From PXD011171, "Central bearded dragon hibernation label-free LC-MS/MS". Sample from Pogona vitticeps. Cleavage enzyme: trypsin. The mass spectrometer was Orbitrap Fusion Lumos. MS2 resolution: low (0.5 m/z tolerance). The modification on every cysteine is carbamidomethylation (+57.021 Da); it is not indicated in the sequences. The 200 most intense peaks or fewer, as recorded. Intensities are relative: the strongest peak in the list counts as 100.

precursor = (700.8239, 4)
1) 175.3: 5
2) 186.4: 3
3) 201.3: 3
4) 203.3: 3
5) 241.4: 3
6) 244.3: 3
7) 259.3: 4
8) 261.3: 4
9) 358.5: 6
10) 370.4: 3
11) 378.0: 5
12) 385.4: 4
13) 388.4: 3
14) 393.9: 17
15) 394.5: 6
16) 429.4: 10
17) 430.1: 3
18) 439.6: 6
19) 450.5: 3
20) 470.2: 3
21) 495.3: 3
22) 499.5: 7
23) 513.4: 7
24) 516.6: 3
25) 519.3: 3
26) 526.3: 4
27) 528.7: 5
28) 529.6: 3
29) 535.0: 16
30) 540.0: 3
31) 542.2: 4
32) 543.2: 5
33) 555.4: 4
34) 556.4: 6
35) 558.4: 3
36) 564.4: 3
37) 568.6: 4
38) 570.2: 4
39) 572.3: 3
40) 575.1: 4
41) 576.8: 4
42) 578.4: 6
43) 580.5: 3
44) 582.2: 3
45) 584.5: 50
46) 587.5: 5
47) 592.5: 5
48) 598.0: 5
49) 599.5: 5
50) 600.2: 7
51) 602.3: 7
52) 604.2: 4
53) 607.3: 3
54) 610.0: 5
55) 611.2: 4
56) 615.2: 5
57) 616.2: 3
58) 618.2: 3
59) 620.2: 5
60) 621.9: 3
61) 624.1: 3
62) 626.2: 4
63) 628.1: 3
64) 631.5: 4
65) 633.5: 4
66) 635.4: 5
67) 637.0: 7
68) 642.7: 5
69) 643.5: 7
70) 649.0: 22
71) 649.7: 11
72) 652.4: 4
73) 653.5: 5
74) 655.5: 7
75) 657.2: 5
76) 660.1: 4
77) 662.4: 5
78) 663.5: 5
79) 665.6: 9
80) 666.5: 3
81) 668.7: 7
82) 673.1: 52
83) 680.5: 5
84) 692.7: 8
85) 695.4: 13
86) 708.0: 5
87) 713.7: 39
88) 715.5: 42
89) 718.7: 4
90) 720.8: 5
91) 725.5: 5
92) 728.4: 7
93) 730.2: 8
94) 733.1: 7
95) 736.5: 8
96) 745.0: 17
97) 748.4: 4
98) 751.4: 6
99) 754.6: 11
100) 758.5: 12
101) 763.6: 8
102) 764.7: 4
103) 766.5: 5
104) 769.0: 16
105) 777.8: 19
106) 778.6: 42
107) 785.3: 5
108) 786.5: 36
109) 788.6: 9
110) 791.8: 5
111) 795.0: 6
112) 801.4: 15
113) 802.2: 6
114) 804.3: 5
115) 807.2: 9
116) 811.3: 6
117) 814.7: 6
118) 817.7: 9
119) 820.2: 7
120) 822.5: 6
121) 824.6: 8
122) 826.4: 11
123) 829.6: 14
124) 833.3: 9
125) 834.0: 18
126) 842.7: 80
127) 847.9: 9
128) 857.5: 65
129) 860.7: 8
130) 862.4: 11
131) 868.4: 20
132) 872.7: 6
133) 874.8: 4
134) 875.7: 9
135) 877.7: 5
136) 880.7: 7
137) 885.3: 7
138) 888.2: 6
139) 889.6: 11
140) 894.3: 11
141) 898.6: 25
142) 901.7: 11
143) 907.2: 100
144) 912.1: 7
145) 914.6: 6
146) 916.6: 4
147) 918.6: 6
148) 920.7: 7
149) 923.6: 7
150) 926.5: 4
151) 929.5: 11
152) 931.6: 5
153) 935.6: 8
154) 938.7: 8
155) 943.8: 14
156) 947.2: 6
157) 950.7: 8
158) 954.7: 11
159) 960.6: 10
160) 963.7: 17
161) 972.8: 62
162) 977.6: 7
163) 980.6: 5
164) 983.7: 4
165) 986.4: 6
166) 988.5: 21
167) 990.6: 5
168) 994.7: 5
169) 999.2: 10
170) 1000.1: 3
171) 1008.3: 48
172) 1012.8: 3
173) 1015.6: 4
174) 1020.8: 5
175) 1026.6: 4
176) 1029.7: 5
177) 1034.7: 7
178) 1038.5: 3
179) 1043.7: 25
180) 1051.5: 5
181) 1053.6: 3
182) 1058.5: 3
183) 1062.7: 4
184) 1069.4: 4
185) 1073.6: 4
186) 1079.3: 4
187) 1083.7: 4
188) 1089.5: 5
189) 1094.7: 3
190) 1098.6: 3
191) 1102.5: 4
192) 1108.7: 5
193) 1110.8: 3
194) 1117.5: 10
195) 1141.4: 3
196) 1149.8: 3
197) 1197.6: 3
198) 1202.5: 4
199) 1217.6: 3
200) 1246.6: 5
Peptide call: RLDGAAMAAMEEEEEVAQDRAQHSR
Est. probability: 99%
Chemical formula: C111H182N38O43S2 | Monoisotopic mass: 2799.2664 Da | Backbone bonds with an ion: 9 of 24 | Taxon: Pogona vitticeps | Neutral mass: 2799.266 Da | Residues the ladder does not order: R1-M7, A17-D19, R20-R25
Peak assignments: b8(2+) = 393.9 | b9(2+) = 429.4 | y9(2+) = 535.0 | b6 or y10(2+) = 584.5 | y11(2+) or y16(3+) = 649.0 | y12(2+) = 713.7 | b7 = 715.5 | y6-H2O = 736.5 | y6 = 754.6 | a8 = 758.5 | y13-H2O(2+) = 769.0 | b8 = 786.5 | b15(2+) = 817.7 | y14(2+) = 842.7 | b9 = 857.5 | y15(2+) = 907.2 | a10 = 960.6 | y16-H2O(2+) = 963.7 | y16(2+) = 972.8 | b10 = 988.5 | y17-H2O(2+) = 999.2 | y17(2+) = 1008.3 | y18(2+) = 1043.7 | b11 = 1117.5